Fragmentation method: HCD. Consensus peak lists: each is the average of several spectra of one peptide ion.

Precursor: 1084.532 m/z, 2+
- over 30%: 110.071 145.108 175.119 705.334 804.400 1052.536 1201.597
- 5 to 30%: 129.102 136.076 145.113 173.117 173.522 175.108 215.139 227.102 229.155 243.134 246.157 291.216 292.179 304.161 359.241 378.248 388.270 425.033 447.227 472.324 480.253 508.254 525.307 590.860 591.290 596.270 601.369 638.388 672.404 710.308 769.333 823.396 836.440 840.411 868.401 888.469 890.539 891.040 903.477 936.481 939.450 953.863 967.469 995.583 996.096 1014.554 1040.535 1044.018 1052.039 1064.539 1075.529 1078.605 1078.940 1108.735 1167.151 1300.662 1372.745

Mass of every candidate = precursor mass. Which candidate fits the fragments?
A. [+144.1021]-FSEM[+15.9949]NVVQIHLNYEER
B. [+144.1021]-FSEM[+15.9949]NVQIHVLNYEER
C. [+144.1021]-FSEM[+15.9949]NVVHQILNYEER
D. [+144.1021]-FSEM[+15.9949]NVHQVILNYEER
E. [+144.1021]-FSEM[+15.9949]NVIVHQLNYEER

[+144.1021]-FSEM[+15.9949]NVVHQILNYEER, labeled C.

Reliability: confident
Matched peaks:
175.119,y1
304.161,y2
596.270,y4
710.308,y5
823.396,y6
936.481,y7
1064.539,y8
1201.597,y9
1300.662,y10
292.179,b1
508.254,b3
769.333,b5
868.401,b6
967.469,b7
591.290,b4-64
705.334,b5-64
804.400,b6-64
903.477,b7-64
1040.535,b8-64
480.253,a3
840.411,a6
1052.536,precursor-64^2
1075.529,precursor-18^2
110.071,H immonium
136.076,Y immonium
145.108,whole tag